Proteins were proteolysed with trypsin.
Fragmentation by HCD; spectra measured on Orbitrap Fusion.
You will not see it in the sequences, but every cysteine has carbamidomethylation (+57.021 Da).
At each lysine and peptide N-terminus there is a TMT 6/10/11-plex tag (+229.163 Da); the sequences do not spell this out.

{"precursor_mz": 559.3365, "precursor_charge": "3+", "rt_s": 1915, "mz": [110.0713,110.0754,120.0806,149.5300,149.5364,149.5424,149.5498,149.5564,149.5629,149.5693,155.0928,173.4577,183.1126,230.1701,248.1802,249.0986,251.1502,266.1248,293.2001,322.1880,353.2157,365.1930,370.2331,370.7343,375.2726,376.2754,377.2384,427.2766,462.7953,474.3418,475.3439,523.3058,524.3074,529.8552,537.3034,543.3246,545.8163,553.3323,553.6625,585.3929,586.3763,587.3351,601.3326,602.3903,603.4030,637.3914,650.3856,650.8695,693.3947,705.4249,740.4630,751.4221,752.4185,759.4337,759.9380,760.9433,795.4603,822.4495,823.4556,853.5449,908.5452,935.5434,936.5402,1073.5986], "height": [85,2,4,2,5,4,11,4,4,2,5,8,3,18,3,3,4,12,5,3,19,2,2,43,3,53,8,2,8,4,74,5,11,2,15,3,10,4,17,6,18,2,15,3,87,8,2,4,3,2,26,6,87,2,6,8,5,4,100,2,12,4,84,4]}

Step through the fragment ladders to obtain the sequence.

The 3+ precursor at m/z 559.3365 corresponds to a neutral mass of 1674.988 Da.

y series, reading in from the C-terminus, initial value water plus a proton (19.018):
y1 376.2754: +357.2576 = K(+229.16)
y2 475.3439: +99.0685 = V
y3 603.4030: +128.0591 = Q
y4 740.4630: +137.0600 = H
y5 853.5449: +113.0819 = L/I
MH+ minus the last y ion: 822.45 = a stretch of undetermined residues

b ladder as read from the N-terminus, with a proton (1.007) as the base:
b1 377.2384: +376.2311 = F with the terminal +229.16
b2 524.3074: +147.0690 = F
b3 637.3914: +113.0840 = L/I
b4 752.4185: +115.0271 = D
b5 823.4556: +71.0371 = A
b6 936.5402: +113.0846 = L/I
b7 1073.5986: +137.0584 = H
Subtract the last b ion from the whole peptide (MH+, less water): 584.39 = a stretch of undetermined residues

The match is FFLDALHQVK (calculated mass 1674.986 Da). The steps do not tell L from I, so the letters chosen there are not shown by the ladders.

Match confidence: 0.99
Explained peaks: 110.0713 (imm H), 120.0806 (imm F), 230.1701 (whole tag), 251.1502 (internal LH), 266.1248 (internal HQ), 322.1880 (internal ALH), 365.1930 (internal HQV), 370.7343 (y4++), 376.2754 (y1+), 377.2384 (b1+), 427.2766 (y5++), 462.7953 (y6++), 475.3439 (y2+), 524.3074 (b2+), 537.3034 (b7++), 553.3323 (precursor-H2O+++), 553.6625 (precursor-NH3+++), 585.3929 (y3-H2O+), 586.3763 (y3-NH3+), 601.3326 (b8++), 603.4030 (y3+), 637.3914 (b3+), 650.3856 (y9++), 650.8695 (b9++), 740.4630 (y4+), 752.4185 (b4+), 795.4603 (a5+), 823.4556 (b5+), 853.5449 (y5+), 908.5452 (a6+), 936.5402 (b6+), 1073.5986 (b7+)